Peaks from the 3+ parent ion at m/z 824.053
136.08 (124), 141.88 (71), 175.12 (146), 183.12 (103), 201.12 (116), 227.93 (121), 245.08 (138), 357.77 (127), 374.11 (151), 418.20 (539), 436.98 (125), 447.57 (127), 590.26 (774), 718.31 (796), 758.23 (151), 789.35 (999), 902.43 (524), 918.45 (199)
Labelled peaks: {"175.12": "y1", "418.20": "y4", "590.26": "y6", "718.31": "y7", "789.35": "y8", "902.43": "y9", "918.45": "b8", "201.12": "a2", "245.08": "internal DE", "136.08": "Imm-Y"}
Candidates: {"EVLGNYEILYDEELAQGDGADR via the M+1 peak": 0.90}
Mods: none
Theoretical neutral mass: 2468.1343 Da
Intensity explained: 82%
Bonds covered: 7 of 21
Stretches of unproven order: E1-I8, L9-E13, G17-D18, G19-D21

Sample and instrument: In terms of species, the sample is from Homo sapiens. The peptides result from digestion with trypsin. Tandem mass spectra were obtained by HCD.